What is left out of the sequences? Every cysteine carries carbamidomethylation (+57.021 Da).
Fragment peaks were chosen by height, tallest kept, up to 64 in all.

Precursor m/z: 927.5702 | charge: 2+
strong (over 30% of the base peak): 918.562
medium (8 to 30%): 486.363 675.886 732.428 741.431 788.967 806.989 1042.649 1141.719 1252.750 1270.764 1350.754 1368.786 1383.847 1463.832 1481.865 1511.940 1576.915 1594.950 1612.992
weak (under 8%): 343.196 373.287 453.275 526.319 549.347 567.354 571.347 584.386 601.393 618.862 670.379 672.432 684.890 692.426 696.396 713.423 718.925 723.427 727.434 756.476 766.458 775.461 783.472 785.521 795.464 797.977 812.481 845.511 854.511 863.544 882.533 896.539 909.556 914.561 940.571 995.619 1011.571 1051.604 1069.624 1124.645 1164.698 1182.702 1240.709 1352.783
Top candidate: QLTKLEVKEIADILLK
How sure: 99%
Molecular formula: C85H152N20O25
Calculated mass: 1853.1238 Da
Precursor error: +1.1 ppm
Explained intensity: 89%
Cleavages seen: 15 of 15
Order not shown by the fragments: none
Marked peaks: 918.562: prec-H2O²⁺, 1270.764: y11, 1383.847: y12, 1463.832: b13-H2O, 1042.649: y9, 1141.719: y10, 1612.992: y14, 1350.754: b12-H2O, 806.989: y14²⁺, 732.428: b13-H2O²⁺, 1576.915: b14-H2O, 788.967: b14-H2O²⁺, 675.886: b12-H2O²⁺, 1511.940: y13, 1481.865: b13, 1594.950: b14, 741.431: b13²⁺, 1368.786: b12, 1252.750: y11-H2O, 486.363: y4, 914.561: y8, 795.464: b7-NH3, 373.287: y3, 812.481: b7, 684.890: b12²⁺, 696.396: b6-NH3, 567.354: b5-NH3, 896.539: y8-H2O, 672.432: y6, 797.977: b14²⁺, 1051.604: b9-H2O, 1182.702: b10, 845.511: b15-H2O²⁺, 863.544: y15²⁺, 1164.698: b10-H2O, 785.521: y7, 713.423: b6, 453.275: b4-H2O, 584.386: b5, 756.476: y13²⁺, 854.511: b15²⁺, 1069.624: b9, 940.571: b8, 526.319: b9-H2O²⁺, 343.196: b3, 692.426: y12²⁺, 601.393: y5, 618.862: b11-NH3²⁺

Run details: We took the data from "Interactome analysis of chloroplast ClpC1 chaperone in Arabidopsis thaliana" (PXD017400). Sampled organism(s): Arabidopsis thaliana. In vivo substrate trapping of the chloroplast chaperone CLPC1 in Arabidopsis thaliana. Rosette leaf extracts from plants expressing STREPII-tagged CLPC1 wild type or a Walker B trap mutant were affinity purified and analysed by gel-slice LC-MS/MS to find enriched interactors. Sample details: material: rosette leaf, StrepTactin affinity eluate. The enzyme used for digestion was trypsin. The mass spectrometer used for acquisition was Q Exactive.